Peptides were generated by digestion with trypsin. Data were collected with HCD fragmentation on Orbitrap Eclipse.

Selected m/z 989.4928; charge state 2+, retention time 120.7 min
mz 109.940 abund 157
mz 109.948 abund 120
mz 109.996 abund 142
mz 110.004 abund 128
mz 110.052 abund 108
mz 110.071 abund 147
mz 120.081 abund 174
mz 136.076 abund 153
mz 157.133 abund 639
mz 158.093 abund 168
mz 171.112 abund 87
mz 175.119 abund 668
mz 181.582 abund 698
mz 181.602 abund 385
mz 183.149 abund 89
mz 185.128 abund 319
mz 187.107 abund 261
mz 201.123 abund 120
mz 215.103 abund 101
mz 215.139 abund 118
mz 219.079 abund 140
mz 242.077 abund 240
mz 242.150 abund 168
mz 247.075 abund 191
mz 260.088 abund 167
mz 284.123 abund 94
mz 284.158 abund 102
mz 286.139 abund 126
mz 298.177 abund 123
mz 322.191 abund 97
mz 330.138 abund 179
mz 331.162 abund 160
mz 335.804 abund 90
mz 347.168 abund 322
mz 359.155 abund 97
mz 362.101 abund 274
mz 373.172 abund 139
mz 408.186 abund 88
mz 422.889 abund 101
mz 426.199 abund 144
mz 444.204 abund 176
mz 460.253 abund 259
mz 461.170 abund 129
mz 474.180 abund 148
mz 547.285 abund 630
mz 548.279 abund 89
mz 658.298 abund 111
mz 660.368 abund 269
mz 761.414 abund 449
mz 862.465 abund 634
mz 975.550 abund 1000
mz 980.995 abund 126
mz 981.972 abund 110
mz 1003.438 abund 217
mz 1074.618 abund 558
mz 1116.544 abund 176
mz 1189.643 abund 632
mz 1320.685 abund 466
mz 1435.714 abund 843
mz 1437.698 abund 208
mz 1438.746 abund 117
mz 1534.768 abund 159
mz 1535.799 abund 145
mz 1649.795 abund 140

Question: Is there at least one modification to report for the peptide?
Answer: None to report.

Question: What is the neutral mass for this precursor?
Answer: 1976.971 Da, calculated as (m/z − 1.00728) × 2.

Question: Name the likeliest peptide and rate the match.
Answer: ALGSDVDMDVLTTLSLGDR, 0.99

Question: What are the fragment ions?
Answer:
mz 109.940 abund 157 unknown
mz 109.948 abund 120 unknown
mz 109.996 abund 142 unknown
mz 110.004 abund 128 unknown
mz 110.052 abund 108 unknown
mz 110.071 abund 147 unknown
mz 120.081 abund 174 unknown
mz 136.076 abund 153 unknown
mz 157.133 abund 639 a2
mz 158.093 abund 168 y1-NH3
mz 171.112 abund 87 LG internal
mz 175.119 abund 668 y1
mz 181.582 abund 698 unknown
mz 181.602 abund 385 unknown
mz 183.149 abund 89 unknown
mz 185.128 abund 319 b2
mz 187.107 abund 261 DV-CO internal
mz 201.123 abund 120 LS internal
mz 215.103 abund 101 DV internal
mz 215.139 abund 118 LT internal
mz 219.079 abund 140 DM-CO internal
mz 242.077 abund 240 GSD-H2O internal
mz 242.150 abund 168 b3
mz 247.075 abund 191 DM internal
mz 260.088 abund 167 GSD internal
mz 284.123 abund 94 unknown
mz 284.158 abund 102 unknown
mz 286.139 abund 126 LGD internal
mz 298.177 abund 123 unknown
mz 322.191 abund 97 unknown
mz 330.138 abund 179 y3-NH3
mz 331.162 abund 160 unknown
mz 335.804 abund 90 unknown
mz 347.168 abund 322 y3
mz 359.155 abund 97 GSDV internal
mz 362.101 abund 274 DMD internal
mz 373.172 abund 139 LGSD internal
mz 408.186 abund 88 unknown
mz 422.889 abund 101 unknown
mz 426.199 abund 144 b5-H2O
mz 444.204 abund 176 b5
mz 460.253 abund 259 y4
mz 461.170 abund 129 DVDM internal
mz 474.180 abund 148 unknown
mz 547.285 abund 630 y5
mz 548.279 abund 89 unknown
mz 658.298 abund 111 b7
mz 660.368 abund 269 y6
mz 761.414 abund 449 y7
mz 862.465 abund 634 y8
mz 975.550 abund 1000 y9
mz 980.995 abund 126 precursor-NH3++
mz 981.972 abund 110 unknown
mz 1003.438 abund 217 b10
mz 1074.618 abund 558 y10
mz 1116.544 abund 176 unknown
mz 1189.643 abund 632 y11
mz 1320.685 abund 466 y12
mz 1435.714 abund 843 y13
mz 1437.698 abund 208 unknown
mz 1438.746 abund 117 unknown
mz 1534.768 abund 159 y14
mz 1535.799 abund 145 unknown
mz 1649.795 abund 140 y15